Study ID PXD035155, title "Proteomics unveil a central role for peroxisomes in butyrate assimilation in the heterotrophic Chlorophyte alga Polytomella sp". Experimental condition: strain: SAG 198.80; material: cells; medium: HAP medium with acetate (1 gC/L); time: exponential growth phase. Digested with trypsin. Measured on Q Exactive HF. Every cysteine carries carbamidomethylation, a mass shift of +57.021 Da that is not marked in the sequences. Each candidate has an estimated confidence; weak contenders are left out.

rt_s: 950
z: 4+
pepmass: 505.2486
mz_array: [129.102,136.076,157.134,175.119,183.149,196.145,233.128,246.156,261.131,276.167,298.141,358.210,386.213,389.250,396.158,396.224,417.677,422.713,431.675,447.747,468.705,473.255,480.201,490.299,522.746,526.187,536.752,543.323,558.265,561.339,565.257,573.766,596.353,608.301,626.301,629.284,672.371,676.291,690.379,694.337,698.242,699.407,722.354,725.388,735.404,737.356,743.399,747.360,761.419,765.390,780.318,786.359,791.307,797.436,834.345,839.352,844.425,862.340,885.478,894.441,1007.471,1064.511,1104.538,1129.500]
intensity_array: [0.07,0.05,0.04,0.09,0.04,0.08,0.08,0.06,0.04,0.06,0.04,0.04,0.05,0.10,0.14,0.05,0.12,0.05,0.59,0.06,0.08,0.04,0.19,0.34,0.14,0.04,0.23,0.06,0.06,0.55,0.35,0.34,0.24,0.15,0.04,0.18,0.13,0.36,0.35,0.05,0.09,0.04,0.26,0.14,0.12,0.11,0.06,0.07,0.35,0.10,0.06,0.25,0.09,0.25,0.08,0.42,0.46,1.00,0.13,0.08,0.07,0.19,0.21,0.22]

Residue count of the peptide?
Its length is 20 residues.

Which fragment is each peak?
y1 175.119 | y2 276.167 | y3 389.250 | y4 490.299 | y5 561.339 | y6 690.379 | y7 761.419 | b5 526.187 | b8 791.307 | b8++ 396.158 | b9 862.340 | b9++ 431.675 | b10++ 480.201 | b12 1129.500 | b12++ 565.257 | b13++ 629.284 | y5-H2O 543.323 | y6-H2O 672.371 | y7-H2O 743.399 | a9 834.345 | int. PLGQ 396.224

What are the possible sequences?
1. ADSHDAHGAPLGQAEATLTR	99%

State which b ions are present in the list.
b5, b8, b9, b10, b12 and b13.

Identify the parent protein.
Transketolase (PPAR00522_LOCUS13317, A0A7S0V5K1, Polytomella parva), residues 311 to 330.